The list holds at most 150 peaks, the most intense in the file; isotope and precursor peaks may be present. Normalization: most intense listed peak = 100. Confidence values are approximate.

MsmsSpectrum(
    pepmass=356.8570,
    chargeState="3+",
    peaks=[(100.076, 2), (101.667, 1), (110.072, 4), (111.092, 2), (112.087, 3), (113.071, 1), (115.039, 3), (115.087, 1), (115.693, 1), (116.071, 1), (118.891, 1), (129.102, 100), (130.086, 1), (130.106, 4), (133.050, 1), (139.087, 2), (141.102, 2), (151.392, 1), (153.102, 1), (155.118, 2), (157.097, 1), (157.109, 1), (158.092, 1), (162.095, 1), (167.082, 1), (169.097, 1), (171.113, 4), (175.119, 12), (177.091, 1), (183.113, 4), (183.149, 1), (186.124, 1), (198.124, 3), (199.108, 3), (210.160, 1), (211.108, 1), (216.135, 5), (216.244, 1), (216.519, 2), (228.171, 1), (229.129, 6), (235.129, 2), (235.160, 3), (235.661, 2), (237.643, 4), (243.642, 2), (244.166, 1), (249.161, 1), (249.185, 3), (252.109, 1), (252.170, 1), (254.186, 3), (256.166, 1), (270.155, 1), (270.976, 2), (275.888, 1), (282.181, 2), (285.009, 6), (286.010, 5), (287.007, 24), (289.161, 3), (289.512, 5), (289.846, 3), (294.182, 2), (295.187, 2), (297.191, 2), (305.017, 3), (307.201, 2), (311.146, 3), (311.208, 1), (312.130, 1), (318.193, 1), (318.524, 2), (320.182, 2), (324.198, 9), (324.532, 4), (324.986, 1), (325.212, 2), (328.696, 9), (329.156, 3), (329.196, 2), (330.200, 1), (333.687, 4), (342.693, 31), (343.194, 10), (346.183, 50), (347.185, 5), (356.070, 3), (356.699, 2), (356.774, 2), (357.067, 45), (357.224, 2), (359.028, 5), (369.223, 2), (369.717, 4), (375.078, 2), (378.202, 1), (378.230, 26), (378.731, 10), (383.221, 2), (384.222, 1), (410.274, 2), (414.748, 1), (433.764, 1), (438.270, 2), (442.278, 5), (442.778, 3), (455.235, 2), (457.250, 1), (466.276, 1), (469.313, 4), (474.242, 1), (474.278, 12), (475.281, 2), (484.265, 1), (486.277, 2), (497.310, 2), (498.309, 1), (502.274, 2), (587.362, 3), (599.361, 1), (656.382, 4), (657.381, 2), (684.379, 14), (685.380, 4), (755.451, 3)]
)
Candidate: SKVS(+79.97)LKGNR (high)
Modified residues: phosphorylation on S4 | Calculated monoisotopic mass: 1067.5489 Da | Mass error: +0.3 ppm | Backbone bonds with an ion: 6 of 8 | Protein: Bcl-2-associated transcription factor 1 (BCLAF1, Q9NYF8) | Species: Homo sapiens
Assignments:
immonium R-NH3: 112.087
y1-H2O: 157.109
y1-NH3: 158.092
y1: 175.119
b2-H2O: 198.124
b2-NH3: 199.108
b2: 216.135
y4-NH3²⁺: 229.129
y4²⁺: 237.643
b5-H3PO4²⁺: 249.161
y2: 289.161
y5²⁺: 294.182
b3-H2O: 297.191
parent-H3PO4³⁺: 324.198
parent-H3PO4³⁺ isotope: 324.532
y6-H3PO4²⁺: 328.696
y3-NH3: 329.156
y6-H3PO4²⁺ isotope: 329.196
y3: 346.183
y3 isotope: 347.185
y7-H3PO4²⁺: 378.230
y7-H3PO4²⁺ isotope: 378.731
y8-H3PO4²⁺: 442.278
y8-H3PO4²⁺ isotope: 442.778
y4-NH3: 457.250
y4: 474.278
y4 isotope: 475.281
b5-H3PO4: 497.310
b5-H3PO4 isotope: 498.309
y5: 587.362
y6-H3PO4: 656.382
y6-H3PO4 isotope: 657.381
y7-H3PO4: 755.451

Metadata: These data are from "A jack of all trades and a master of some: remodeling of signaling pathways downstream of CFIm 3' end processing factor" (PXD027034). Taxon: Homo sapiens. Experimental condition: material: cultured cells (cell line). Spectra were acquired on Q Exactive HF.